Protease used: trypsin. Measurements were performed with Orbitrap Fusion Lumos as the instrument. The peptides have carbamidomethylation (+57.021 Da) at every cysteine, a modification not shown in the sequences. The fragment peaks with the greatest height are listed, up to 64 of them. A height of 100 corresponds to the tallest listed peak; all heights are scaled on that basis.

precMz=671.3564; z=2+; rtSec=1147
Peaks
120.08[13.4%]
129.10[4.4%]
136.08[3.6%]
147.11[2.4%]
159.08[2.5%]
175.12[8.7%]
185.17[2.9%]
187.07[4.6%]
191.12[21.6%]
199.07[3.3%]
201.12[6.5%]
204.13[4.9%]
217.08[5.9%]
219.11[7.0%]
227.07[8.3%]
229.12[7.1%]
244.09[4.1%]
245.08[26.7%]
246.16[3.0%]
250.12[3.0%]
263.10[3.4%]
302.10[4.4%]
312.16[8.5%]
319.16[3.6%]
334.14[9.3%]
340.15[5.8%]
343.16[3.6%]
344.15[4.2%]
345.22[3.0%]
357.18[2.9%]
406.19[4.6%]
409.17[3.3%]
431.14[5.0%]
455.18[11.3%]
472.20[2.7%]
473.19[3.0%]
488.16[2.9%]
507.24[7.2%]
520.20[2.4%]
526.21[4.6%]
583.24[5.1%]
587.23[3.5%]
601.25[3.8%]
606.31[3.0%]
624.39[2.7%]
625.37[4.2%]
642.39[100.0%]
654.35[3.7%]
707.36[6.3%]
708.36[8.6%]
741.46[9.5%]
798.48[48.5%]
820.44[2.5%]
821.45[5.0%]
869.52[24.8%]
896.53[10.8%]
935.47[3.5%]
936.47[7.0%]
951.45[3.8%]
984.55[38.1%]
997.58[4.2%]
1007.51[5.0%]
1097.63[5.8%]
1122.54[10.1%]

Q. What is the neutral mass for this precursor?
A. A neutral mass of 1340.698 Da follows from (m/z − 1.00728) × 2.

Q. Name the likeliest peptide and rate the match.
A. EDIDAGVPTVVAR
Estimated probability: 0.99

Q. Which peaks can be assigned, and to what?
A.
175.12: y1
246.16: y2
345.22: y3
642.39: y6
741.46: y7
798.48: y8
869.52: y9
984.55: y10
1097.63: y11
245.08: b2
473.19: b4
601.25: b6
624.39: y6-H2O
227.07: b2-H2O
340.15: b3-H2O
455.18: b4-H2O
526.21: b5-H2O
583.24: b6-H2O
217.08: a2
159.08: int(DA-CO)
187.07: int(DA)
201.12: int(TV)
229.12: int(DI)
244.09: int(DAG)
343.16: int(DAGV)
344.15: int(DID)
357.18: int(IDAG)

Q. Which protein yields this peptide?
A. Iron-sulfur cluster carrier protein (VC_1037, Q9KT68), residues 333 to 345.

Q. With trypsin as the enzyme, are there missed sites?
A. None were missed.